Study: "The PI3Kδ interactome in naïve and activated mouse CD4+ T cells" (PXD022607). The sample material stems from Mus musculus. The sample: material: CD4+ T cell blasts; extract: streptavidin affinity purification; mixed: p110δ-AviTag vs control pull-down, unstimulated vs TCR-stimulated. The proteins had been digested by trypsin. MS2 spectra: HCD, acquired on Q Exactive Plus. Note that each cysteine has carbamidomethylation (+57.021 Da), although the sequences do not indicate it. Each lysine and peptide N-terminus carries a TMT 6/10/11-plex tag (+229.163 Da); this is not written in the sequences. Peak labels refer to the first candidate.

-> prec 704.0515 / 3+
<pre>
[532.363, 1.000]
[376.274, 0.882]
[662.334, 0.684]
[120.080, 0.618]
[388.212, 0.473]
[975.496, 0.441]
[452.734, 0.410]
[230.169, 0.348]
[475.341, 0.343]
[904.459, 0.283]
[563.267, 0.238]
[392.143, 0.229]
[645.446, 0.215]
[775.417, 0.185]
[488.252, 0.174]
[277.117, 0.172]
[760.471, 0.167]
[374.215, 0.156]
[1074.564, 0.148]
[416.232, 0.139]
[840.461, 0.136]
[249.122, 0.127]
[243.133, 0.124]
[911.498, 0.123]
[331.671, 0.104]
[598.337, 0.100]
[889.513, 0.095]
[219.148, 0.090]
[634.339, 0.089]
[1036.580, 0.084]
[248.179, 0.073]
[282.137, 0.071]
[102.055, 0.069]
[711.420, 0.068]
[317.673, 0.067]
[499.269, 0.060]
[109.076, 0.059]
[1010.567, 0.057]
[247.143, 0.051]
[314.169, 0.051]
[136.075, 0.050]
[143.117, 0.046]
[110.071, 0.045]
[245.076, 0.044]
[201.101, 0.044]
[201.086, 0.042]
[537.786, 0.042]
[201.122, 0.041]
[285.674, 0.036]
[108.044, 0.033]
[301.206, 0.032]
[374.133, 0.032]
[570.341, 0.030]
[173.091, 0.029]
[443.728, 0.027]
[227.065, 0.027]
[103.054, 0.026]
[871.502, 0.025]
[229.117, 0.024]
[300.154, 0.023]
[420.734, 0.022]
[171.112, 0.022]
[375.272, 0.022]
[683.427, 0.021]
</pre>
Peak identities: {"y1": 376.274, "y2": 475.341, "y3": 532.363, "y4": 645.446, "y5": 760.471, "y6": 889.513, "y7": 1036.580, "b1": 301.206, "b2": 416.232, "b3": 563.267, "b4": 662.334, "b5": 775.417, "b6": 904.459, "b7": 975.496, "b8": 1074.564, "y6-H2O": 871.502, "b3-CH4SO": 499.269, "b4-CH4SO": 598.337, "b5-CH4SO": 711.420, "b6-CH4SO": 840.461, "b7-CH4SO": 911.498, "b8-CH4SO": 1010.567, "a4": 634.339, "internal AV-CO": 143.117, "internal AV": 171.112, "internal EA-CO": 173.091, "internal EA": 201.086, "internal DL-CO": 201.122, "internal VF-CO": 219.148, "internal ED-H2O": 227.065, "internal DL": 229.117, "internal IE": 243.133, "internal ED": 245.076, "internal VF": 247.143, "internal FE-CO": 249.122, "internal FE": 277.117, "internal EAV": 300.154, "internal IEA": 314.169, "internal FED-H2O": 374.133, "internal FED": 392.143, "immonium E": 102.055, "immonium F": 120.080, "tag ion": 230.169}
Suggested sequence: ADM[Oxidation]VIEAVFEDLGVK
Conf.: very high, 99%
Modifications: oxidation on M3; Elemental formula: C89[13C]8H158N18[15N]2O29S; Theoretical neutral mass: 2109.1433 Da; Bond coverage: 14 of 14; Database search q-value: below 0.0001; Source protein: Trifunctional enzyme subunit alpha, mitochondrial (Hadha, Q8BMS1); Residues: 441-455